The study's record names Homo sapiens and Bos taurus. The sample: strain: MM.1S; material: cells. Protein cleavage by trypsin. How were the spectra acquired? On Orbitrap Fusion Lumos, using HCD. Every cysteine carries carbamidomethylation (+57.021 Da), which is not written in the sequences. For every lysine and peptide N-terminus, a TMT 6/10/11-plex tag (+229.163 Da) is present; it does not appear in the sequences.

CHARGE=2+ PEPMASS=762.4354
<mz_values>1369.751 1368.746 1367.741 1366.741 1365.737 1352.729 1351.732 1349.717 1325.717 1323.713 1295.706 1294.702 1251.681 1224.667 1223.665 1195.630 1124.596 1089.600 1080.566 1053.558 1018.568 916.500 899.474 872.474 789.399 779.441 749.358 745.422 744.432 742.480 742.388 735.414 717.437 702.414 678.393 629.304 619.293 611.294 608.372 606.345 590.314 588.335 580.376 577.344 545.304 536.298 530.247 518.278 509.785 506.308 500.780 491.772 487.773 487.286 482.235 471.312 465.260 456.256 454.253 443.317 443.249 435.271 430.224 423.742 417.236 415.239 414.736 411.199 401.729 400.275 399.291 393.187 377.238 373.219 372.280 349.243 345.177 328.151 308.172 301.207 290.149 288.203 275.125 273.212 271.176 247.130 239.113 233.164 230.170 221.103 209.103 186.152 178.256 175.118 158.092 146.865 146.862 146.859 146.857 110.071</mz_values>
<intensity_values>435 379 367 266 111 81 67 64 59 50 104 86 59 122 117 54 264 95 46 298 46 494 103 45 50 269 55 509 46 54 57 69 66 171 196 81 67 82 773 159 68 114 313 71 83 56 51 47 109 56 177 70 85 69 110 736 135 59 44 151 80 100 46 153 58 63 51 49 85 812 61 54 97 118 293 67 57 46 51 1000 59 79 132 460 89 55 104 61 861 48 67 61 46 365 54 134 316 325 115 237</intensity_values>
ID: AVAHHTTAAFIR
Confidence: 0.99
PTMs: only the fixed ones
Molecular formula: C66[13C]4H111N20[15N]O17
Theoretical neutral mass: 1522.8571 Da
Precursor error: -0.6 ppm
Intensity explained: 61%
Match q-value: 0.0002
From protein: 26S proteasome regulatory subunit 6B (PSMC4, P43686)
Position in protein: 218-229
Organism: Homo sapiens
Measured neutral mass: 1522.856 Da
Annotation:
immonium H	110.07
y1-NH3	158.09
y1	175.12
int(AH)	209.10
int(HT-H2O)	221.10
cleaved tag	230.17
int(HT)	239.11
int(HH-CO)	247.13
y2-NH3	271.18
a1	273.21
int(HH)	275.13
y2	288.20
int(AAF)	290.15
b1	301.21
int(VAH)	308.17
int(TTAA)	345.18
a2	372.28
b2	400.28
int(HTTA)	411.20
b6-H2O^2	414.74
b6^2	423.74
y3	435.27
a3	443.32
b7-H2O^2	465.26
b3	471.31
b8-H2O^2	500.78
y4	506.31
b8^2	509.79
y9-H2O^2	518.28
b9-H2O^2	536.30
b9^2	545.30
y5	577.34
a4	580.38
b4	608.37
y6	678.39
y7	779.44
y8-NH3	899.47
y8	916.50
b8	1018.57
y9	1053.56
b9	1089.60
y10	1124.60
y11	1223.67
y11 isotope	1224.67